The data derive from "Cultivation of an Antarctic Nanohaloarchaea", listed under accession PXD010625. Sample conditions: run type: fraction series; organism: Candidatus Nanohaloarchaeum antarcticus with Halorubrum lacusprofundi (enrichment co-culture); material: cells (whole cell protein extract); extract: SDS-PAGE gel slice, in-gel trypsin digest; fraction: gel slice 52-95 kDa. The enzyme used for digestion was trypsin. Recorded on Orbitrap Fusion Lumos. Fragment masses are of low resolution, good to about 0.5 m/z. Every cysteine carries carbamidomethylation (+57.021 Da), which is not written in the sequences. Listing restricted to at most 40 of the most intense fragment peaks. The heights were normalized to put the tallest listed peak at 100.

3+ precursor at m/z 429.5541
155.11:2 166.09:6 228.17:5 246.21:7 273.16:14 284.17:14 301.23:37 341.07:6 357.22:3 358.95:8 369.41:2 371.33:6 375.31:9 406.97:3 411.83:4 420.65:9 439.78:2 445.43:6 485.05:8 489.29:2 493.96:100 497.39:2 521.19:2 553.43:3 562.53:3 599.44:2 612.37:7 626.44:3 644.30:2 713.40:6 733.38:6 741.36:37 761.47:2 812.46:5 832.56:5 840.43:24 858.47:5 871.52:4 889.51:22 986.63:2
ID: YHPGVSRDEVK - 0.99
Modifications: none; Formula: C56H87N17O18; Calculated mass: 1285.6415 Da; Precursor error: -0.8 ppm; Intensity explained: 61%; Backbone bonds with an ion: 6 of 10; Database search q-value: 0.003; Residues the ladder does not order: Y1-H2, S6-D8, V10-K11
Matched peaks: y2 = 246.21, a2 = 273.16, b2-NH3 = 284.17, b2 = 301.23, y3-H2O = 357.22, y3 = 375.31, y8++ = 445.43, y9-H2O++ = 485.05, y9++ = 493.96, y10-H2O++ = 553.43, y6 = 733.38, y7 = 832.56, y8-H2O = 871.52, y8 = 889.51, y9 = 986.63